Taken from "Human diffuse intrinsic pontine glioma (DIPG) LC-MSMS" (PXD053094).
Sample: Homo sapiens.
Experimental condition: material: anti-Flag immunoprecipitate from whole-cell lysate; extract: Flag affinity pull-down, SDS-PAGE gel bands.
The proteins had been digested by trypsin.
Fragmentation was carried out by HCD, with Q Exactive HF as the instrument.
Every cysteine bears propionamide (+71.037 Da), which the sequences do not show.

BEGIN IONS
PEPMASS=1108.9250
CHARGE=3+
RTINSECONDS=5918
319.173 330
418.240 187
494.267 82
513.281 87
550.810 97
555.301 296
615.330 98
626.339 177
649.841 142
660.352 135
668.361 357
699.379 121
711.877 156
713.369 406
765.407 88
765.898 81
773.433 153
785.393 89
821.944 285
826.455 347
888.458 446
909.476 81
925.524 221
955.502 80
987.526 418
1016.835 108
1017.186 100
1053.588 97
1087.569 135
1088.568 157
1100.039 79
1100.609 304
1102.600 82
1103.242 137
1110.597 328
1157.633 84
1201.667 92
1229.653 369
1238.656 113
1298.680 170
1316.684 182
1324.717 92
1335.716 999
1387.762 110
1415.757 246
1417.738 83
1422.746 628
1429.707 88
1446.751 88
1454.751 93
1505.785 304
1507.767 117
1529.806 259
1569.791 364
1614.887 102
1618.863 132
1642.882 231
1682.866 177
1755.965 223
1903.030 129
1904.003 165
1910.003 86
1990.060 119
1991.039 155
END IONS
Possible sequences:
1. RNELFLDVLESVNLLM(+15.99)SPQGQVLSAHVSGR | high
Chemical formula: C144H238N42O46S | Monoisotopic mass: 3323.7296 Da | Error: +7.1 ppm | Explained intensity: 85% | Backbone bonds with an ion: 24 of 29 | From protein: AP-2 complex subunit mu (AP2M1, Q96CW1) | Species: Homo sapiens | Neutral mass: 3323.753 Da | Residues whose order the peaks leave open: R1-L4, S28-R30
Peak identities: [(319.173, "y3+"), (418.240, "y4+"), (494.267, "b8++"), (513.281, "b4+"), (550.810, "b9++"), (555.301, "y5+"), (615.330, "b10++"), (626.339, "y6+"), (649.841, "b11-H2O++"), (660.352, "b5+"), (668.361, "y13++"), (699.379, "b12-H2O++"), (711.877, "y14++"), (713.369, "y7+"), (765.407, "b13++"), (773.433, "b6+"), (785.393, "y15++"), (821.944, "b14++"), (826.455, "y8+"), (888.458, "b7+"), (925.524, "y9+"), (955.502, "y18++"), (987.526, "b8+"), (1053.588, "y10+"), (1100.609, "b9+"), (1103.242, "precursor-NH3+++"), (1110.597, "y11+"), (1201.667, "a10+"), (1229.653, "b10+"), (1238.656, "y12+"), (1298.680, "b11-H2O+"), (1316.684, "b11+"), (1335.716, "y13+"), (1387.762, "a12+"), (1415.757, "b12+"), (1422.746, "y14+"), (1505.785, "y15-CH4SO+"), (1529.806, "b13+"), (1569.791, "y15+"), (1614.887, "a14+"), (1618.863, "y16-CH4SO+"), (1642.882, "b14+"), (1682.866, "y16+"), (1755.965, "b15+"), (1910.003, "y18+"), (1991.039, "y19-H2O+")]